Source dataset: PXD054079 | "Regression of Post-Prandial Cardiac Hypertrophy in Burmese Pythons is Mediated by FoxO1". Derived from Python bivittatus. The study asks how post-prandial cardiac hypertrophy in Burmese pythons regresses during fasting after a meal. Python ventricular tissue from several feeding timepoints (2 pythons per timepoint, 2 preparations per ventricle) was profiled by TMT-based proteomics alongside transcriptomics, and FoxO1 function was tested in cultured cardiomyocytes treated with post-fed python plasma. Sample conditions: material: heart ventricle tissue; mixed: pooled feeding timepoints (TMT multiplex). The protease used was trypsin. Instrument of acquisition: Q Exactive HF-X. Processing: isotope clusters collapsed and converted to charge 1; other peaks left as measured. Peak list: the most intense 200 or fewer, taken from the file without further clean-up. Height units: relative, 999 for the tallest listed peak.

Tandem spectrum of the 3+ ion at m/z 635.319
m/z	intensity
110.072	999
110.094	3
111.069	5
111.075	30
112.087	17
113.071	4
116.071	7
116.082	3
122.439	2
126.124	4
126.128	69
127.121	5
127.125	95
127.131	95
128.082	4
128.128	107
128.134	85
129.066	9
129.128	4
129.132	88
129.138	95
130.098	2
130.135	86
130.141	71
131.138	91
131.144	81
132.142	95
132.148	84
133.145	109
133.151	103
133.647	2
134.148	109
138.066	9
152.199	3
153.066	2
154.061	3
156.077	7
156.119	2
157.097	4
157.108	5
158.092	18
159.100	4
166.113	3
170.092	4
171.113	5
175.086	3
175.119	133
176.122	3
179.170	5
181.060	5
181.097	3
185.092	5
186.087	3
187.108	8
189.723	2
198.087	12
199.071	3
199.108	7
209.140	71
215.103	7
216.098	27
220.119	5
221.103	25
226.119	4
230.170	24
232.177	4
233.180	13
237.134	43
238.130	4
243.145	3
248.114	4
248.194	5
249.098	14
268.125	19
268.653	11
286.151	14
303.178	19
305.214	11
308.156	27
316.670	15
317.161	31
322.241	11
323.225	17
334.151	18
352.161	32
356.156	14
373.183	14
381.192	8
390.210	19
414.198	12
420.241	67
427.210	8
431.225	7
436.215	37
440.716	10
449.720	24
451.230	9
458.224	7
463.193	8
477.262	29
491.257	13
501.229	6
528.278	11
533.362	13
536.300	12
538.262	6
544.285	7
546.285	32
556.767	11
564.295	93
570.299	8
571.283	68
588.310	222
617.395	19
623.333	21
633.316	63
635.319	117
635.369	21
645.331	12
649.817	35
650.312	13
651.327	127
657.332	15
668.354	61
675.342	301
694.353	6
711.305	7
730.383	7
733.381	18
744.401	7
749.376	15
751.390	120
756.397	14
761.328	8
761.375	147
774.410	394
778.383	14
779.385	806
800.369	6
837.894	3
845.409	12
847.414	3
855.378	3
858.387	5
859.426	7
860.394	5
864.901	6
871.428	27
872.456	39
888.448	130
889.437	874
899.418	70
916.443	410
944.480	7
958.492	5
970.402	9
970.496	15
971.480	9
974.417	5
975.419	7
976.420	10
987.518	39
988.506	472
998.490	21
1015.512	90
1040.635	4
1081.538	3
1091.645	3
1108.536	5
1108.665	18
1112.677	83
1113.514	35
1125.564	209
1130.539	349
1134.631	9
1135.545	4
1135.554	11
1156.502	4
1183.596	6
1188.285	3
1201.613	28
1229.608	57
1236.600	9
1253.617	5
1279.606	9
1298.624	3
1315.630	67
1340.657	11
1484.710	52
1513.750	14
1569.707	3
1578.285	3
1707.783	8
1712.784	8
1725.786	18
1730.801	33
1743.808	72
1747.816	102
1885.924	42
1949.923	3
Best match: [+304.2071]-DGSSQHVDVSPTSQR
Match confidence: 99%
Molecular formula: C71[13C]7H127N23[15N]2O30 | Calculated mass: 1902.9356 Da | Matched intensity: 87% | Cleavages seen: 14 of 14 | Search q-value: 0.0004 | From protein: Aconitate hydratase, mitochondrial (ACO2, A0A9F2KV47) | Residues: 552-566
Fragment annotation:
175.119  y1
303.178  y2
390.210  y3
491.257  y4
588.310  y5
675.342  y6
774.410  y7
889.437  y8
988.506  y9
1125.564  y10
1253.617  y11
1340.657  y12
1484.710  y14
420.241  b1
477.262  b2
564.295  b3
651.327  b4
779.385  b5
916.443  b6
1015.512  b7
1130.539  b8
1229.608  b9
157.108  y1-H2O
158.092  y1-NH3
286.151  y2-NH3
373.183  y3-NH3
570.299  y5-H2O
571.283  y5-NH3
657.332  y6-H2O
756.397  y7-H2O
871.428  y8-H2O
436.215  y8-H2O++
970.496  y9-H2O
971.480  y9-NH3
1108.536  y10-NH3
1236.600  y11-NH3
546.285  b3-H2O
633.316  b4-H2O
761.375  b5-H2O
899.418  b6-NH3
449.720  b6-H2O++
998.490  b7-NH3
1113.514  b8-NH3
556.767  b8-H2O++
1298.624  b10-H2O
649.817  b10-H2O++
536.300  a3
623.333  a4
751.390  a5
888.448  a6
987.518  a7
1201.613  a9
635.319  p+++
157.097  internal SP-CO
171.113  internal PT-CO
181.097  internal PT-H2O
185.092  internal SP
187.108  internal VS
198.087  internal SQ-H2O
199.108  internal PT
209.140  internal HV-CO
215.103  internal VD
216.098  internal SQ
237.134  internal HV
352.161  internal HVD
414.198  internal PTSQ
451.230  internal HVDV
110.072  imm H
112.087  imm R-NH3
305.214  cleaved tag
126.124  reporter ion
126.128  reporter ion
127.121  reporter ion
127.125  reporter ion
127.131  reporter ion
128.128  reporter ion
128.134  reporter ion
129.128  reporter ion
129.132  reporter ion
129.138  reporter ion
130.135  reporter ion
130.141  reporter ion
131.138  reporter ion
131.144  reporter ion
132.142  reporter ion
132.148  reporter ion
133.145  reporter ion
133.151  reporter ion
134.148  reporter ion
111.075  imm H iso1
176.122  y1 iso1